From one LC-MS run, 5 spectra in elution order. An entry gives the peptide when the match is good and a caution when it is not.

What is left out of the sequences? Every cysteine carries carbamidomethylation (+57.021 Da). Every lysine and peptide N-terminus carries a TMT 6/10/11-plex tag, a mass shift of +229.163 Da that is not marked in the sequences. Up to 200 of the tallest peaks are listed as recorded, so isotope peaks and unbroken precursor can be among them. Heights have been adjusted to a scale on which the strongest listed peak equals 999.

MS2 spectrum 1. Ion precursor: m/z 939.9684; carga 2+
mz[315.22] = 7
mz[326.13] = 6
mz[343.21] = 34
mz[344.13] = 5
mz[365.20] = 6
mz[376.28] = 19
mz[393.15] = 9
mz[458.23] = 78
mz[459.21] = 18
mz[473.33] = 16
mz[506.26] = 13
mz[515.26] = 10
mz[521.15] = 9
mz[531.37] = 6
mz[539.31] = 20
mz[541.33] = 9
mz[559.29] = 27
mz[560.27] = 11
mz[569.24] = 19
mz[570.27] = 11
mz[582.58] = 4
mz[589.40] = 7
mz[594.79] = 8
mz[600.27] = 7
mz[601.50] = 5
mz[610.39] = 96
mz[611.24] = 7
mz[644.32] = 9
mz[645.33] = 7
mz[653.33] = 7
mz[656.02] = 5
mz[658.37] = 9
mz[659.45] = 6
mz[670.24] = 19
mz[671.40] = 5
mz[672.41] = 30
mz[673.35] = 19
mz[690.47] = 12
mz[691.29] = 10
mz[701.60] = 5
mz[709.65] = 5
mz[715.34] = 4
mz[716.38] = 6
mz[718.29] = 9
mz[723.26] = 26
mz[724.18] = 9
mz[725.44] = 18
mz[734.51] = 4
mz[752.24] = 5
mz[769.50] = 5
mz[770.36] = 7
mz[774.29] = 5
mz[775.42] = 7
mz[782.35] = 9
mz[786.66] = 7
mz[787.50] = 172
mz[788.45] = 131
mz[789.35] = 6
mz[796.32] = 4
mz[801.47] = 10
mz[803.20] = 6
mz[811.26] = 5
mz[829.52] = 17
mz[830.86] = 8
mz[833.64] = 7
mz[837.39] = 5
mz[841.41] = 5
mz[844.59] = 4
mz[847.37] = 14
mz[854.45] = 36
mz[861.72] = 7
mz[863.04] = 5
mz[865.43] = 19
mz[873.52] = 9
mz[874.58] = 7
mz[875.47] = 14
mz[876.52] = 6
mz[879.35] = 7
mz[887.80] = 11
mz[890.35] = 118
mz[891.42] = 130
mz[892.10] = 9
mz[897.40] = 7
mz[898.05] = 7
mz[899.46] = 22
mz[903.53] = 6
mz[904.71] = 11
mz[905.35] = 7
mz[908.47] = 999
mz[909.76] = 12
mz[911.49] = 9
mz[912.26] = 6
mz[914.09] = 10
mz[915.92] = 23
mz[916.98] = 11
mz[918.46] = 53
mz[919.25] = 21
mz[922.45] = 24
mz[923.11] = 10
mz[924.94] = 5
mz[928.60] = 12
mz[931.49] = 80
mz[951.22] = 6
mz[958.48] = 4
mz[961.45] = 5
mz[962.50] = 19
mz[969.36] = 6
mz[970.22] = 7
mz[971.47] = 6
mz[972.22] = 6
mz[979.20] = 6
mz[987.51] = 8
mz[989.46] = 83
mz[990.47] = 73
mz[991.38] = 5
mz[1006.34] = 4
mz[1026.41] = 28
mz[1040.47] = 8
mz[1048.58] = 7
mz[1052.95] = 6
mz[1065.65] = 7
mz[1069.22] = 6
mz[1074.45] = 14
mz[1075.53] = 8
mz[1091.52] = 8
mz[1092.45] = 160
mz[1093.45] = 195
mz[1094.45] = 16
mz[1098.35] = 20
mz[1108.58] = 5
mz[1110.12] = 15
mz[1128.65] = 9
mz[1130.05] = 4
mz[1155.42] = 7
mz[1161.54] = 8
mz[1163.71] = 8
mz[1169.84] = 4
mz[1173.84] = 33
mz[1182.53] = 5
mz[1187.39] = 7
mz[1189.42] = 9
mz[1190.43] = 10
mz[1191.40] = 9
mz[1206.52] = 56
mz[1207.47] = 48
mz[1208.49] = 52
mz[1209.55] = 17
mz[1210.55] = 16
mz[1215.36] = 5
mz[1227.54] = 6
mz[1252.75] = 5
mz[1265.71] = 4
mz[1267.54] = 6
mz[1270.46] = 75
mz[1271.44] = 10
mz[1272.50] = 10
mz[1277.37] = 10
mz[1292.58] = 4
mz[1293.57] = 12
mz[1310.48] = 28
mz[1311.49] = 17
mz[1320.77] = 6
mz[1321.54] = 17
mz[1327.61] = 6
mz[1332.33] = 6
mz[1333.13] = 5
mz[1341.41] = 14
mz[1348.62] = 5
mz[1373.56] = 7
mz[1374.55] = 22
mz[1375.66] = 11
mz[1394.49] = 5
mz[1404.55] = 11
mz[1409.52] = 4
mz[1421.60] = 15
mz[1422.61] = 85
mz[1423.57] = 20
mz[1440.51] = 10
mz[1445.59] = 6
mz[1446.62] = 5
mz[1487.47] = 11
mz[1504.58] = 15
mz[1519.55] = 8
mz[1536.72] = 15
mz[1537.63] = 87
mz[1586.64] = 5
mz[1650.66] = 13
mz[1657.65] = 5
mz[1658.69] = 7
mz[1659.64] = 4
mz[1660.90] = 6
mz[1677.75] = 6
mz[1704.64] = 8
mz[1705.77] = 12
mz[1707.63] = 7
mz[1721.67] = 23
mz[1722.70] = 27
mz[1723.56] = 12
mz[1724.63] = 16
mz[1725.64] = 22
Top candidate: IDTLN(+0.98)SDGYTPEPAR
Assignment confidence: 99%
Elemental formula: C78[13C]4H128N19[15N]O30
Theoretical neutral mass: 1877.9210 Da
Bonds covered: 6 of 14
Annotated peaks: [(458.23, "b2"), (459.21, "b2 13C"), (559.29, "b3"), (560.27, "b3 13C"), (672.41, "b4"), (787.50, "b5"), (890.35, "y8"), (989.46, "b7"), (1092.45, "y10"), (1310.48, "b10"), (1311.49, "b10 13C")]

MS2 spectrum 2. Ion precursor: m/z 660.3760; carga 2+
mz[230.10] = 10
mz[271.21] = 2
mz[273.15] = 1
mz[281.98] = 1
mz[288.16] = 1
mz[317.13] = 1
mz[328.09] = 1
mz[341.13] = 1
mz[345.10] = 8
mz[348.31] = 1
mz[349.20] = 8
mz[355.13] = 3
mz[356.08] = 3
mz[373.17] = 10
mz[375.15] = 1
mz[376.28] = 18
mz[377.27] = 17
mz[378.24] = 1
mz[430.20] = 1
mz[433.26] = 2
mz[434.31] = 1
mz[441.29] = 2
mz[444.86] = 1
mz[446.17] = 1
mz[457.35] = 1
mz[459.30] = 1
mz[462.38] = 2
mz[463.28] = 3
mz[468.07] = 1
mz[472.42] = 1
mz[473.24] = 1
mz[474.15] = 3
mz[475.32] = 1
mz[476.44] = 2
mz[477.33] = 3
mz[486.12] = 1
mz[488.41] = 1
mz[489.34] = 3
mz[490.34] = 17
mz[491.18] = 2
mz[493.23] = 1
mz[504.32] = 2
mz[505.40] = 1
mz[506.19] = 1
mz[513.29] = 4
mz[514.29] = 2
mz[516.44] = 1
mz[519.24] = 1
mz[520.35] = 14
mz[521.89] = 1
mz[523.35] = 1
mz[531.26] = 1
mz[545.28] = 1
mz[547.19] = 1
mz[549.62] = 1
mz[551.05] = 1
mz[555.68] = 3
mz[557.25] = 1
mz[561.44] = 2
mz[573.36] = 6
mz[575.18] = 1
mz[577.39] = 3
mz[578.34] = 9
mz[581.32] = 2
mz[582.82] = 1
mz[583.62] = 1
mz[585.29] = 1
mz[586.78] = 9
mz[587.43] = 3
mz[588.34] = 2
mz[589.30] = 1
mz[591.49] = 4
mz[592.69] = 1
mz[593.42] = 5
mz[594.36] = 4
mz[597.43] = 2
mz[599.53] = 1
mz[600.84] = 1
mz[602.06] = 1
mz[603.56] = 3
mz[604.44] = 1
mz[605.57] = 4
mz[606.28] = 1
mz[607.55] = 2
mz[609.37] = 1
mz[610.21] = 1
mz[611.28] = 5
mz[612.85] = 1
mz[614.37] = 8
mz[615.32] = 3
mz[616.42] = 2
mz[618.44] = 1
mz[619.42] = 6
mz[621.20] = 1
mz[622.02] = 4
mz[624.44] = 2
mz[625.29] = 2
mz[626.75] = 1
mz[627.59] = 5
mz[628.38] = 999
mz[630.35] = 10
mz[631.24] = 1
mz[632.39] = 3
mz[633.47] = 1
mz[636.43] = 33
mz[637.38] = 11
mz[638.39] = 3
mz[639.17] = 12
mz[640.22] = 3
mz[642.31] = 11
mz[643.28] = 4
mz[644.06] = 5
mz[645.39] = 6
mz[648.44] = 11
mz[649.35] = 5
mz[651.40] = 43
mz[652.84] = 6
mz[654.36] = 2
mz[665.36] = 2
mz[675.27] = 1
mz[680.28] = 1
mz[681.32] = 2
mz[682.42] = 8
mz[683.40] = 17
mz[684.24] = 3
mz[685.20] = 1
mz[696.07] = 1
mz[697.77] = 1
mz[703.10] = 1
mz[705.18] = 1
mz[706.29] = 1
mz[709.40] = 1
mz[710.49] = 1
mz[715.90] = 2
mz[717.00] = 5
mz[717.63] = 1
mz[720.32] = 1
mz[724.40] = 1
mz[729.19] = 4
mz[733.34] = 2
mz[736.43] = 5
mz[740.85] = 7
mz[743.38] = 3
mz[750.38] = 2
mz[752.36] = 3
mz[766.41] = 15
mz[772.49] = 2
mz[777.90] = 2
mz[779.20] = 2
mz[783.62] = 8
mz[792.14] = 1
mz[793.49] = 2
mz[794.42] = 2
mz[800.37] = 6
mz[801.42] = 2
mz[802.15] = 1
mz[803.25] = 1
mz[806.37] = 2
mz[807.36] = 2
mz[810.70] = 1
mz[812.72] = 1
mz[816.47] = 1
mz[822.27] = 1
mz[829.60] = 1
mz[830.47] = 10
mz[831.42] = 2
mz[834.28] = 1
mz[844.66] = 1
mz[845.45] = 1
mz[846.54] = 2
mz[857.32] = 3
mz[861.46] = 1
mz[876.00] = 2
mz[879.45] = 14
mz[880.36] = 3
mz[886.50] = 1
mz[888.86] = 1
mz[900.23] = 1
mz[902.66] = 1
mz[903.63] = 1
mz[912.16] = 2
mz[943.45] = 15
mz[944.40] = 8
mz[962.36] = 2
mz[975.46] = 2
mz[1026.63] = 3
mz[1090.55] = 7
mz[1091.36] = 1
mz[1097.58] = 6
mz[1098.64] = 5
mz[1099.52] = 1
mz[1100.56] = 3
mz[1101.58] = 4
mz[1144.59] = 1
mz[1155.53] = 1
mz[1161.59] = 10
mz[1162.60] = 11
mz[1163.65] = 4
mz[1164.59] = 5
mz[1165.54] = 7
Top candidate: FLM(+15.99)YGSK
Assignment confidence: 90%
Elemental formula: C56[13C]8H100N10[15N]2O15S
Theoretical neutral mass: 1318.7361 Da
Bonds covered: 0 of 6
Annotated peaks: [(651.40, "parent-H2O^2")]

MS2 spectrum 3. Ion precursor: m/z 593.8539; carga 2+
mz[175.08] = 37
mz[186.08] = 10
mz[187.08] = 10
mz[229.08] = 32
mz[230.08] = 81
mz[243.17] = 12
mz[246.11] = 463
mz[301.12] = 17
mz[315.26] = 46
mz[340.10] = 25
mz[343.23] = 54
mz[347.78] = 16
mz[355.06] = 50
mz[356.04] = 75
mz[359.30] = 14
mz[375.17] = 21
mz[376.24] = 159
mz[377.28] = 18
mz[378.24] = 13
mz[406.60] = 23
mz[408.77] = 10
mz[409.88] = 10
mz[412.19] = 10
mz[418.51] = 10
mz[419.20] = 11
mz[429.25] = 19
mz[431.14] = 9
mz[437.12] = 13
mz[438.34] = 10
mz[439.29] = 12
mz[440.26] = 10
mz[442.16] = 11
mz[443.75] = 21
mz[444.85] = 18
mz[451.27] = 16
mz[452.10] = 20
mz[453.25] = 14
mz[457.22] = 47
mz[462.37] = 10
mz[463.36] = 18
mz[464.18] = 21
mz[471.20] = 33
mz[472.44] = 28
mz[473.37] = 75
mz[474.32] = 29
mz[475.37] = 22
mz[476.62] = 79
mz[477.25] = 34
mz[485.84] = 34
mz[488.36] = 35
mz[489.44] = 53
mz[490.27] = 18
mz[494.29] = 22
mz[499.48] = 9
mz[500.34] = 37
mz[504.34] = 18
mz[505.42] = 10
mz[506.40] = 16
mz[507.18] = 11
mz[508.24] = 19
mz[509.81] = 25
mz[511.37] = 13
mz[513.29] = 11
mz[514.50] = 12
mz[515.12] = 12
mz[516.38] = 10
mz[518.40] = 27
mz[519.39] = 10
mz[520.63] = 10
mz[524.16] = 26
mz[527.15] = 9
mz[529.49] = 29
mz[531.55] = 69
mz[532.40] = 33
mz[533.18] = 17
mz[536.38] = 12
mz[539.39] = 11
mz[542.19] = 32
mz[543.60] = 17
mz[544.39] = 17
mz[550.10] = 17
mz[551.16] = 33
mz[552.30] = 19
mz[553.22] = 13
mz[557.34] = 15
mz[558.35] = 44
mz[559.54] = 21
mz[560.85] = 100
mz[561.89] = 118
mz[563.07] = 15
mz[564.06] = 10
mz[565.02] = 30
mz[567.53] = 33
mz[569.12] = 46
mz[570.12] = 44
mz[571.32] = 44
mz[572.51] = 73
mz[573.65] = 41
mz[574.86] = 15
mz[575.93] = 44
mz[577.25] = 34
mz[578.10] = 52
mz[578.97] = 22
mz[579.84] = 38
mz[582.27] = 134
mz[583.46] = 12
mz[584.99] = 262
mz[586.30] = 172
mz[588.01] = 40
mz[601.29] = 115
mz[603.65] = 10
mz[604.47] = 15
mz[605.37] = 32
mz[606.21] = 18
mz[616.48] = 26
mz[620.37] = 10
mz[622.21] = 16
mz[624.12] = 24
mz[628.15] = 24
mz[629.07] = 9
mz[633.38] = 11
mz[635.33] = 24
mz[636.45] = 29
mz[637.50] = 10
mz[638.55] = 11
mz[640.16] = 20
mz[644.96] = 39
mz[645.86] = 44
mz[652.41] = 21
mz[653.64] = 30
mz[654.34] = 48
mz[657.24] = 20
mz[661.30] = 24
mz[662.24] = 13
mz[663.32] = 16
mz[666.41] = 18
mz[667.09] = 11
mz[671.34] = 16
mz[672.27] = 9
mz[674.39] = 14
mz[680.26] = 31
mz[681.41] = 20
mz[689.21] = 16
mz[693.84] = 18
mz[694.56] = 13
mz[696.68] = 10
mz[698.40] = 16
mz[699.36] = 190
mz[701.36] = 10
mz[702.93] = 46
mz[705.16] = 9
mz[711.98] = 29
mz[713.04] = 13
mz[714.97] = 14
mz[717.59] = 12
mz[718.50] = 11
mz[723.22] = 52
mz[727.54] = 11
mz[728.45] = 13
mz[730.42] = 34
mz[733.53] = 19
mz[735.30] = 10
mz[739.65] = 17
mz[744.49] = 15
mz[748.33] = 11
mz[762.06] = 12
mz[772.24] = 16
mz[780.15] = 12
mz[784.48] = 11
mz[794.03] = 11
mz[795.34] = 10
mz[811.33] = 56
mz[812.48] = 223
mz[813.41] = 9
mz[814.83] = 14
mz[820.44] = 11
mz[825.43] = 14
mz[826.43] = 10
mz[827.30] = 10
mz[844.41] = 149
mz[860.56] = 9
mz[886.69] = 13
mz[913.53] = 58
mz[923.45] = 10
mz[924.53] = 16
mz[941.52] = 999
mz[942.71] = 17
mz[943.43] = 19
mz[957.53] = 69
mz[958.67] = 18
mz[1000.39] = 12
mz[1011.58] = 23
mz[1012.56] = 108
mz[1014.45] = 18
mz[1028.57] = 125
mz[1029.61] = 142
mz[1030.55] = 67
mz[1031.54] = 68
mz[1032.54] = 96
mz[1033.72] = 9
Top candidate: LNEILQ(+0.98)AR
Assignment confidence: 99%
Elemental formula: C49[13C]4H92N13[15N]O16
Theoretical neutral mass: 1185.6920 Da
Bonds covered: 7 of 7
Annotated peaks: [(175.08, "y1"), (229.08, "y2-NH3"), (246.11, "y2"), (315.26, "a1"), (343.23, "b1"), (375.17, "y3"), (457.22, "b2"), (471.20, "y4-NH3"), (558.35, "a3"), (584.99, "parent-H2O^2"), (586.30, "b3"), (601.29, "y5"), (699.36, "b4"), (730.42, "y6"), (812.48, "b5"), (813.41, "b5 13C"), (844.41, "y7"), (941.52, "b6"), (942.71, "b6 13C"), (1012.56, "b7")]

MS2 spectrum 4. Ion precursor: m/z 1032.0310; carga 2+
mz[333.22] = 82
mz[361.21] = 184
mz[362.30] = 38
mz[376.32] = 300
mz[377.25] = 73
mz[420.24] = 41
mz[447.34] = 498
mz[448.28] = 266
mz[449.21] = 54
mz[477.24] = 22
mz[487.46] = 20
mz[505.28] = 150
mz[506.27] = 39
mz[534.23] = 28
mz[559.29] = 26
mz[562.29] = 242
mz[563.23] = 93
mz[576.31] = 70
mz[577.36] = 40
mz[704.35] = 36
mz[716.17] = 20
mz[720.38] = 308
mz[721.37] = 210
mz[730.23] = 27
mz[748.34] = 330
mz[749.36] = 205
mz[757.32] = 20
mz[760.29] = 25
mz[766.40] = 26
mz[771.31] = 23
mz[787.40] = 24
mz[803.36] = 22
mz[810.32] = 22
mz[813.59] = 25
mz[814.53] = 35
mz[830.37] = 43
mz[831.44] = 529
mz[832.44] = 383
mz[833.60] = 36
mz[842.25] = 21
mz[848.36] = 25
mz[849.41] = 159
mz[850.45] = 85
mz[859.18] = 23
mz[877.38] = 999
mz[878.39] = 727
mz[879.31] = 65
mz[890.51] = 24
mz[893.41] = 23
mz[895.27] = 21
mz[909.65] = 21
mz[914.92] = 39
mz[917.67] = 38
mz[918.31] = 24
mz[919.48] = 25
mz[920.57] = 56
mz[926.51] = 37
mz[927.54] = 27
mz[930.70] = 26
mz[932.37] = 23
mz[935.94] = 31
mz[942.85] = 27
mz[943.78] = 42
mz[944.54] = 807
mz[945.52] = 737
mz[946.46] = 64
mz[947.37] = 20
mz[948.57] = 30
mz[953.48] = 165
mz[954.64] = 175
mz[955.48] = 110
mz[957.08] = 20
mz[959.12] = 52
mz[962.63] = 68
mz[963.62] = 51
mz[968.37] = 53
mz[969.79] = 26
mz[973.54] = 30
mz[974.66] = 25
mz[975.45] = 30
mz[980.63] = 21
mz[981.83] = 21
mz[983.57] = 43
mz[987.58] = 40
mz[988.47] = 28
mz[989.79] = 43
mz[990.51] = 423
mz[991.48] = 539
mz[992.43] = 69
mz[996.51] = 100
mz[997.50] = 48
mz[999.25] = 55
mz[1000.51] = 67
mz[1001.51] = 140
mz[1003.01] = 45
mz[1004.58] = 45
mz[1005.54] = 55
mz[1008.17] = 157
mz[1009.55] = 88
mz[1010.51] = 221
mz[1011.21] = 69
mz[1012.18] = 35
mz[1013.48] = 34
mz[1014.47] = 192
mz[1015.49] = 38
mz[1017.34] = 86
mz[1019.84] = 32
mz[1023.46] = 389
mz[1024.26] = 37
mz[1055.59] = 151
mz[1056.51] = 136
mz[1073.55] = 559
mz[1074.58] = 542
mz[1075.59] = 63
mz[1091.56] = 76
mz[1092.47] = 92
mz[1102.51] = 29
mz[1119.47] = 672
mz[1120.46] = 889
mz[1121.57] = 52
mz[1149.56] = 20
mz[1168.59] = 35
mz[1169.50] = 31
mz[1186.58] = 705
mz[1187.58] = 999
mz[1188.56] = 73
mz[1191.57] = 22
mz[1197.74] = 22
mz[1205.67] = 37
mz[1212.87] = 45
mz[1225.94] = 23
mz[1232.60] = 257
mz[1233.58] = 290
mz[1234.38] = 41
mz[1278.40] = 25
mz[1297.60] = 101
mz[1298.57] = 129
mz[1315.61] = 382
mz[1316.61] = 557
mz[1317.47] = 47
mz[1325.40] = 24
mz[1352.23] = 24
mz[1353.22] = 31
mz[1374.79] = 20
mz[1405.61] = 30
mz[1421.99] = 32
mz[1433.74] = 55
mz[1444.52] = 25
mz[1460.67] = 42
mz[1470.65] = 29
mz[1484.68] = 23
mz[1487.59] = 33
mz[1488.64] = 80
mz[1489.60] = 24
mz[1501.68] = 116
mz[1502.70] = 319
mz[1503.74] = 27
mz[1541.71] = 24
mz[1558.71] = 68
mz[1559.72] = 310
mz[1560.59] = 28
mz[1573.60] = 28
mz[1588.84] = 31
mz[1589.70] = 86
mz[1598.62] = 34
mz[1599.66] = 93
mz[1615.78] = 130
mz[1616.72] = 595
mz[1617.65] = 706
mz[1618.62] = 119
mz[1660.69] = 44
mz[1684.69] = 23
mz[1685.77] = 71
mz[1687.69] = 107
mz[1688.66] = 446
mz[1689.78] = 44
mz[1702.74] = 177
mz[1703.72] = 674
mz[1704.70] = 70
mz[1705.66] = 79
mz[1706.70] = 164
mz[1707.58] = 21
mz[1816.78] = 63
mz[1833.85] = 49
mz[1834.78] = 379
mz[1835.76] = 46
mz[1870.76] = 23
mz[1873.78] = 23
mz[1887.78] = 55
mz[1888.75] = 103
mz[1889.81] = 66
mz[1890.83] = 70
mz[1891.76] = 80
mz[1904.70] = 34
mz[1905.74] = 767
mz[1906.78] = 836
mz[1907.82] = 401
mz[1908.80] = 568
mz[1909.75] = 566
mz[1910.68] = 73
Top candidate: MSGGWELELN(-17.03)GTEAK
Assignment confidence: 70%
Competing matches: something else (confidence 30%)
Annotated peaks: [(333.22, "a1"), (361.21, "b1"), (362.30, "b1 13C"), (376.32, "y1"), (377.25, "y1 13C"), (420.24, "a2"), (447.34, "y2"), (477.24, "a3"), (505.28, "b3"), (506.27, "b3 13C"), (534.23, "a4"), (559.29, "y3-NH3"), (562.29, "b4"), (563.23, "b4 13C"), (576.31, "y3"), (720.38, "a5"), (748.34, "b5"), (749.36, "b5 13C"), (831.44, "y6"), (849.41, "a6"), (877.38, "b6"), (926.51, "y7-H2O"), (944.54, "y7"), (990.51, "b7"), (1055.59, "y8-H2O"), (1073.55, "y8"), (1119.47, "b8"), (1168.59, "y9-H2O"), (1169.50, "y9-H2O 13C"), (1186.58, "y9"), (1232.60, "b9"), (1297.60, "y10-H2O"), (1298.57, "y10-NH3"), (1315.61, "y10"), (1470.65, "b12-NH3"), (1487.59, "b12"), (1501.68, "y11"), (1541.71, "y12-NH3"), (1558.71, "y12"), (1599.66, "b13-NH3"), (1615.78, "y13"), (1616.72, "b13"), (1617.65, "b13 13C"), (1685.77, "y14-NH3"), (1687.69, "b14"), (1702.74, "y14")]

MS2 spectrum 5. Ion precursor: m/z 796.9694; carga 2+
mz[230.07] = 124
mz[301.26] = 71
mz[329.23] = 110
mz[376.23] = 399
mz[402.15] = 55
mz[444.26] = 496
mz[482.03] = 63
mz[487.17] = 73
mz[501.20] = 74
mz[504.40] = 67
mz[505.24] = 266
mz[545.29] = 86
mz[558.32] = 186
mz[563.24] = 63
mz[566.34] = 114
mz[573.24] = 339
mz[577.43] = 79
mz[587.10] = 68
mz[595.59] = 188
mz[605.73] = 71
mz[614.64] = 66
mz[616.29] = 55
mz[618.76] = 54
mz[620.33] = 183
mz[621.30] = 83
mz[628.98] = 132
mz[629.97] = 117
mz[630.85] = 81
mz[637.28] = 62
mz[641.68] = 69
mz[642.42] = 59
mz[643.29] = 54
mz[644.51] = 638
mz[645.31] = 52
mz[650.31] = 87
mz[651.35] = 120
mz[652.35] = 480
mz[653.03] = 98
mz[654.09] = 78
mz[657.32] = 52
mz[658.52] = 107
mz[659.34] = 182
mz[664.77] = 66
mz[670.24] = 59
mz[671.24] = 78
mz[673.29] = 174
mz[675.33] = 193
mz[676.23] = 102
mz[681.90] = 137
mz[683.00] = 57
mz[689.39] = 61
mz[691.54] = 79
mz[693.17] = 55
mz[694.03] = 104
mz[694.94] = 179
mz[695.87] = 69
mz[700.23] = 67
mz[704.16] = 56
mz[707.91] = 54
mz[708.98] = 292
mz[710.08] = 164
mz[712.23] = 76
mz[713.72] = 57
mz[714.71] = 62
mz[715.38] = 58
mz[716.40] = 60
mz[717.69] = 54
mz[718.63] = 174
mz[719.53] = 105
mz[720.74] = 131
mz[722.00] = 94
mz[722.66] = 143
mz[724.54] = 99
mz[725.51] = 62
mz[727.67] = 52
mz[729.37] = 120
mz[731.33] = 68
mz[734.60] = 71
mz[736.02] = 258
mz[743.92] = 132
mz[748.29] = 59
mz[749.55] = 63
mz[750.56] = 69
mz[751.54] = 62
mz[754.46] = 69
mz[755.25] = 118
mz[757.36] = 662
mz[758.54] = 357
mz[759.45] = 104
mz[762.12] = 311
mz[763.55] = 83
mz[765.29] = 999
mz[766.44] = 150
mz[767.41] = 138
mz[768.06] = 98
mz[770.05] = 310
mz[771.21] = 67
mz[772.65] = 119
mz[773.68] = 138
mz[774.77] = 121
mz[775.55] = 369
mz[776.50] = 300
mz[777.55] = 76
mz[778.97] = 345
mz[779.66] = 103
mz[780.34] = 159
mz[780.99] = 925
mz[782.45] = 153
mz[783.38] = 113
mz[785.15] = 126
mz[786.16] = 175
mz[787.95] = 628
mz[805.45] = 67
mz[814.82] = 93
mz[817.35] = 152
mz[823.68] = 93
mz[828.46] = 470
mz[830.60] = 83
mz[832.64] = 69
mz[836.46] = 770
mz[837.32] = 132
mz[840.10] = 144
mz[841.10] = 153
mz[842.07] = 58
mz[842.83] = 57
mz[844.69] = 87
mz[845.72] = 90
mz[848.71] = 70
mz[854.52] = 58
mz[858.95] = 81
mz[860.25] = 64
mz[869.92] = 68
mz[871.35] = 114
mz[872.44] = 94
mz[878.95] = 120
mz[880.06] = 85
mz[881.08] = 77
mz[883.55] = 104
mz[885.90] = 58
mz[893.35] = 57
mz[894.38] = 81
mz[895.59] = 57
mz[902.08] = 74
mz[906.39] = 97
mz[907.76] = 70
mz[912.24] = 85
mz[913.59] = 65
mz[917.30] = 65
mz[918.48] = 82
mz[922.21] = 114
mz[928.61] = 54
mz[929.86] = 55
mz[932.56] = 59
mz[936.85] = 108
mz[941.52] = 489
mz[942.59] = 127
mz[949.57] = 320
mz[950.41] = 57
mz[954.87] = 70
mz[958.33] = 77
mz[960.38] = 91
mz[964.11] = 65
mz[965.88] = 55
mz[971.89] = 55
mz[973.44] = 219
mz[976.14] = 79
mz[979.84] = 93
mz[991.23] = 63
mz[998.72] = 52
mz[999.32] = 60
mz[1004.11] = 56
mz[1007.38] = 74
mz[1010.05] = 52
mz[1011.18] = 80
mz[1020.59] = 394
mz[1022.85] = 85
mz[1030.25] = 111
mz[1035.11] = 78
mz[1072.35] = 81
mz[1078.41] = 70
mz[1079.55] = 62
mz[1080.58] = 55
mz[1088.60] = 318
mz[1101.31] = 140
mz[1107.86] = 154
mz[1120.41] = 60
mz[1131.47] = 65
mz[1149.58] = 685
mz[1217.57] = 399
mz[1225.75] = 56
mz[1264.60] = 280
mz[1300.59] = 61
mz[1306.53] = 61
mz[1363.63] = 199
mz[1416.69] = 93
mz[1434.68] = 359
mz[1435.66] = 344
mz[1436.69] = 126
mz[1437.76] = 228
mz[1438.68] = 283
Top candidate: VDEAIALFQ(+0.98)K
Assignment confidence: 99%
Elemental formula: C68[13C]8H123N13[15N]2O21
Theoretical neutral mass: 1591.9227 Da
Bonds covered: 9 of 9
Annotated peaks: [(301.26, "a1"), (329.23, "b1"), (376.23, "y1"), (444.26, "b2"), (505.24, "y2"), (545.29, "a3"), (573.24, "b3"), (616.29, "a4"), (652.35, "y3"), (757.36, "b5"), (758.54, "b5 13C"), (765.29, "y4"), (766.44, "y4 13C"), (787.95, "parent-H2O^2"), (828.46, "b6"), (836.46, "y5"), (837.32, "y5 13C"), (932.56, "y6-NH3"), (941.52, "b7"), (942.59, "b7 13C"), (949.57, "y6"), (950.41, "y6 13C"), (1020.59, "y7"), (1088.60, "b8"), (1149.58, "y8"), (1217.57, "b9"), (1264.60, "y9")]

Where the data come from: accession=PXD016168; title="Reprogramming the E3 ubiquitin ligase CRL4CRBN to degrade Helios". Source species: Homo sapiens. Protease for the digest: trypsin. The instrument was Orbitrap Fusion Lumos, and the fragmentation method was CID. Fragment masses are of low resolution, good to about 0.5 m/z.